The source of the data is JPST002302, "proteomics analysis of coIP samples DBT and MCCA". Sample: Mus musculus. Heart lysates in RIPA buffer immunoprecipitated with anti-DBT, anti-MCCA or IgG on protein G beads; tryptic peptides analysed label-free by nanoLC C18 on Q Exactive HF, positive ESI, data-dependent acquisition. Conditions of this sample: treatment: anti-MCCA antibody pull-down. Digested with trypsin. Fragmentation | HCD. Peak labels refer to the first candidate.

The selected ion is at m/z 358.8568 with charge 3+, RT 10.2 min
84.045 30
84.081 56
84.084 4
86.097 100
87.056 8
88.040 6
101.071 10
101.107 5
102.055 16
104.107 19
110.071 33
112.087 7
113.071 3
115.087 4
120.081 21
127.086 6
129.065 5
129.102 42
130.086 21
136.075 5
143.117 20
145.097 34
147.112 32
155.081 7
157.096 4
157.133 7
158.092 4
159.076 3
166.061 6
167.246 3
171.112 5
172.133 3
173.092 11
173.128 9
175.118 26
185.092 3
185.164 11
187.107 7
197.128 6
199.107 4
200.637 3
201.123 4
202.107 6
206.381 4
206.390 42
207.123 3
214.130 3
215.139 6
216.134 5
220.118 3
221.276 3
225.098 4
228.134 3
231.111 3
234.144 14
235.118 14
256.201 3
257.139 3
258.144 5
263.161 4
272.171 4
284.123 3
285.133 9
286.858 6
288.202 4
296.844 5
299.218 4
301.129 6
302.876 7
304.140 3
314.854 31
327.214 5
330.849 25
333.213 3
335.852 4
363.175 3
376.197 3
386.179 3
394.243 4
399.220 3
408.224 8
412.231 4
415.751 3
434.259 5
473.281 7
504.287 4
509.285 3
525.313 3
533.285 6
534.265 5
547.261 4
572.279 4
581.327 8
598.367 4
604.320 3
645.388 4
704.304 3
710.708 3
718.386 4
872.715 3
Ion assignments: y1 147.112, y2 234.144, y3 333.213, y4 434.259, y5 581.327, y6 718.386, y7++ 408.224, b2 173.092, y1-H2O 129.102, y1-NH3 130.086, y2-H2O 216.134, y7-H2O++ 399.220, b2-H2O 155.081, a2 145.097, int. HFT 386.179, K-NH3 immonium 84.081, K immonium 101.107, H immonium 110.071, F immonium 120.081
Likeliest peptide: TASPHFTVSK 99%
Mods: none; Monoisotopic mass: 1073.5506 Da; Intensity explained: 33%; Bond coverage: 8 of 9; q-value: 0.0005; Organism: Mus musculus